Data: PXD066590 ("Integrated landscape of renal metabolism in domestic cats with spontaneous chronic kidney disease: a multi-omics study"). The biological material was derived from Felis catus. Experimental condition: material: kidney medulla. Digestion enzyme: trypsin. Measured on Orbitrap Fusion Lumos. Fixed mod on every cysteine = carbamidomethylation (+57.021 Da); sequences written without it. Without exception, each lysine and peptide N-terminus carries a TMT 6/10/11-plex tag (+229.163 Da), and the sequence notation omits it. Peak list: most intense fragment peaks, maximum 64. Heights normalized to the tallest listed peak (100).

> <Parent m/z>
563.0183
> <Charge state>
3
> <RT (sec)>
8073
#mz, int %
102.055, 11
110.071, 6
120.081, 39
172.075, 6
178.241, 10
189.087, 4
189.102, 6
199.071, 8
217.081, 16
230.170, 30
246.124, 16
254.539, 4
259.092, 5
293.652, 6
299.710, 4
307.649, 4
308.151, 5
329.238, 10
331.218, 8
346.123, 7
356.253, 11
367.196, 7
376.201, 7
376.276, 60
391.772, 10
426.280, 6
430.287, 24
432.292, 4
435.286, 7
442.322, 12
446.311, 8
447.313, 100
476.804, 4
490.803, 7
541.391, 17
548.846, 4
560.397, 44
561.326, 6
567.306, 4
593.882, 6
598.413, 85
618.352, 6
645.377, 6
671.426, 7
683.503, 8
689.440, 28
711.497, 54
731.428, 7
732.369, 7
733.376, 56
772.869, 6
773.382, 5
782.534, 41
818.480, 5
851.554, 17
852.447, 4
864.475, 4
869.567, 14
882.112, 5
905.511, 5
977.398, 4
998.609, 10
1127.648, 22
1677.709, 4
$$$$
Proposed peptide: VLVGLASEELAK (very high)
Modified residues: only the fixed ones | Elemental formula: C71[13C]8H137N15[15N]2O22 | Theoretical neutral mass: 1686.0333 Da | Intensity explained: 67% | Protein: Extended synaptotagmin 2 (ESYT2, A0ABI7VRF6) | Order not fixed by the main ion series: none
Fragment matches:
102.055: imm. E
189.087: internal SE-CO
199.071: internal SE-H2O
217.081: internal SE
230.170: intact tag
259.092: internal EE
329.238: b1
346.123: internal SEE
376.276: y1
430.287: y2-NH3
442.322: b2
447.313: y2
541.391: b3
560.397: y3
598.413: b4
671.426: y4-H2O
683.503: a5
689.440: y4
711.497: b5
782.534: b6
818.480: y5
851.554: b7-H2O
869.567: b7
905.511: y6
998.609: b8
1127.648: b9